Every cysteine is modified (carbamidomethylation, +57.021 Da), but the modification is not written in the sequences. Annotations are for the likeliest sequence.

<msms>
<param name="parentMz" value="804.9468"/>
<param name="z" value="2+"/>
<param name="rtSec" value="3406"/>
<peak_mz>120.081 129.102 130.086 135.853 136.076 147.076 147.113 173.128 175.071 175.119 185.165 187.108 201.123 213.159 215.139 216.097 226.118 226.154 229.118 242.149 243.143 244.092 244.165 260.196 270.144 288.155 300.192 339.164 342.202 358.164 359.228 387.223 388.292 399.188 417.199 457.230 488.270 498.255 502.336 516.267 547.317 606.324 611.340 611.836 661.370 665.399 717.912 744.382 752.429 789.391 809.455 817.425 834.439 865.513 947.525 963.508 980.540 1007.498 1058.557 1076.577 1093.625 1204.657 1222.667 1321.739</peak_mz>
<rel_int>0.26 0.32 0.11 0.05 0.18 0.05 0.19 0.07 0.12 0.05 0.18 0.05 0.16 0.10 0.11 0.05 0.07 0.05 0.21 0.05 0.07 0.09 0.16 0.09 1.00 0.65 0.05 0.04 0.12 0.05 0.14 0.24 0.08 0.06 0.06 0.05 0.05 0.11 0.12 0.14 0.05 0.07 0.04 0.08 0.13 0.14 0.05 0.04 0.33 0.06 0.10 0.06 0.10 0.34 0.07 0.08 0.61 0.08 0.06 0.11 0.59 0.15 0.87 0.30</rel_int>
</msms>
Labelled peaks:
147.113  y1
260.196  y2
388.292  y3
502.336  y4
665.399  y5
752.429  y6
865.513  y7
980.540  y8
1093.625  y9
547.317  y9++
1222.667  y10
611.836  y10++
1321.739  y11
661.370  y11++
717.912  y12++
175.071  b2
288.155  b3
387.223  b4
516.267  b5
744.382  b7
129.102  y1-H2O
130.086  y1-NH3
963.508  y8-NH3
1204.657  y10-H2O
270.144  b3-H2O
498.255  b5-H2O
611.340  b6-H2O
147.076  a2
359.228  a4
488.270  a5
173.128  internal-SL-CO
185.165  internal-LV-CO
201.123  internal-SL
213.159  internal-LV
229.118  internal-VE
243.143  internal-NK
300.192  internal-SLV
342.202  internal-LVE
457.230  internal-VELD
136.076  Y immonium
Putative IDs:
- SSLVELDLSYNKLK, secure
Elemental formula: C72H121N17O24 | Theoretical neutral mass: 1607.8770 Da | Intensity explained: 82% | Cleavages seen: 12 of 13 | Protein match: Lumican (LUM, P51884) | Position in protein: 254-267 | Residues whose order the peaks leave open: none

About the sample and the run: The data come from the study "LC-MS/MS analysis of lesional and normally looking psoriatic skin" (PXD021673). In terms of species, the sample is from Homo sapiens. Experimental condition: material: healthy skin; clinical group: healthy volunteer. The digest was prepared with trypsin. MS/MS on Q Exactive, fragmentation by HCD.